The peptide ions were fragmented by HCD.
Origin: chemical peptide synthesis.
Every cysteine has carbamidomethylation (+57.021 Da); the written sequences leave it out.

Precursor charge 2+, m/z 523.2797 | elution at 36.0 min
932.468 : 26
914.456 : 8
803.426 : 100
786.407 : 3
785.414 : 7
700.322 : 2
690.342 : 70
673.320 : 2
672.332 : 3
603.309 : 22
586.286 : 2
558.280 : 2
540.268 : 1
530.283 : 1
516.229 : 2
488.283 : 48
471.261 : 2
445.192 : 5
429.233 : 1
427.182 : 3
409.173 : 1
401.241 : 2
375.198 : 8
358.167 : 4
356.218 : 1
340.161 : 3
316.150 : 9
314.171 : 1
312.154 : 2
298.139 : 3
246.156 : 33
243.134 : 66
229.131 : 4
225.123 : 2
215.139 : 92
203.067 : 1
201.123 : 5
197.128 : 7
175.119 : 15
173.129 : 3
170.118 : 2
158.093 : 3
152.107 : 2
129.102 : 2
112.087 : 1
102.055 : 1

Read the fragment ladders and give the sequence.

Precursor m/z 523.2797, charge 2+, neutral mass 1044.545 Da.

Here is the y series, read from the C-terminus and starting from water plus a proton (19.018):
y1 175.119: +156.101 = R
y2 246.156: +71.037 = A
y3 375.198: +129.042 = E
y4 488.283: +113.085 = L/I
y5 603.309: +115.026 = D
y6 690.342: +87.033 = S
y7 803.426: +113.084 = L/I
y8 932.468: +129.042 = E
Delta mass, final y ion to intact peptide (MH+): 113.08 = L/I

b ions read from the N-terminal end; the starting point is a proton (1.007):
b2 243.134: +242.127 = possibly E + L/I, or K + N
b3 356.218: +113.084 = L/I
b5 558.280: +202.062 = possibly A + M, or D + S

matched_peptide = LELSDLEAR; calculated_mass = 1044.545 Da. The ladders do not distinguish L from I.

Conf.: very high
Assignments: 102.055: immonium E | 112.087: immonium R-NH3 | 158.093: y1-NH3 | 173.129: int. LS-CO | 175.119: y1 | 201.123: int. LS | 203.067: int. SD | 215.139: a2 | 225.123: b2-H2O | 229.131: y2-NH3 | 243.134: b2 | 246.156: y2 | 298.139: int. LSD-H2O | 314.171: int. LEA | 316.150: int. LSD | 356.218: b3 | 375.198: y3 | 429.233: int. LSDL | 445.192: int. ELSD | 471.261: y4-NH3 | 488.283: y4 | 530.283: a5 | 540.268: b5-H2O | 558.280: b5 | 586.286: y5-NH3 | 603.309: y5 | 672.332: y6-H2O | 673.320: y6-NH3 | 690.342: y6 | 785.414: y7-H2O | 803.426: y7 | 914.456: y8-H2O | 932.468: y8